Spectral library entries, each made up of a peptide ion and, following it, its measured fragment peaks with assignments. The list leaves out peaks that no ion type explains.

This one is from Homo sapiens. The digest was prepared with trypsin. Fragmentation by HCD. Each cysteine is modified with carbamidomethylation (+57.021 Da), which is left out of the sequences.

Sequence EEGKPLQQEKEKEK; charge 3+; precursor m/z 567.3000
129.102 ; intensité 10000 y(1)-H2O
130.086 ; intensité 1256 y(1)-NH3
147.112 ; intensité 1531 y(1)
183.149 ; intensité 1675 int PL-CO
186.123 ; intensité 4995 int GK
211.143 ; intensité 972 int PL
231.097 ; intensité 2325 a(2)
241.081 ; intensité 1152 b(2)-H2O
242.149 ; intensité 451 int LQ
258.143 ; intensité 807 y(2)-H2O
259.091 ; intensité 548 b(2)
276.154 ; intensité 684 y(2)
339.201 ; intensité 720 int PLQ
386.237 ; intensité 376 y(3)-H2O
387.185 ; intensité 410 int EKE
404.248 ; intensité 853 y(3)
426.197 ; intensité 823 b(4)-H2O
451.230 ; intensité 350 y(7)-NH3++
462.263 ; intensité 354 y(11)+++
514.769 ; intensité 1046 y(8)-H2O++
515.264 ; intensité 681 y(8)-NH3++
523.249 ; intensité 547 b(5)-H2O
523.774 ; intensité 471 y(8)++
533.291 ; intensité 1011 y(4)
561.295 ; intensité 2590 prec-H2O+++
580.317 ; intensité 1719 y(9)++
619.837 ; intensité 775 y(10)-H2O++
620.334 ; intensité 1102 y(10)-NH3++
628.844 ; intensité 6001 y(10)++
636.333 ; intensité 1494 b(6)-H2O
661.383 ; intensité 955 y(5)
721.402 ; intensité 834 y(12)++
721.901 ; intensité 980 y(12)++ 13C
764.391 ; intensité 565 b(7)-H2O
790.426 ; intensité 716 y(6)
900.476 ; intensité 517 y(7)-H2O
901.457 ; intensité 456 y(7)-NH3
918.488 ; intensité 1089 y(7)
1029.521 ; intensité 691 y(8)-NH3
1046.541 ; intensité 952 y(8)
1256.677 ; intensité 840 y(10)
Match probability: 99%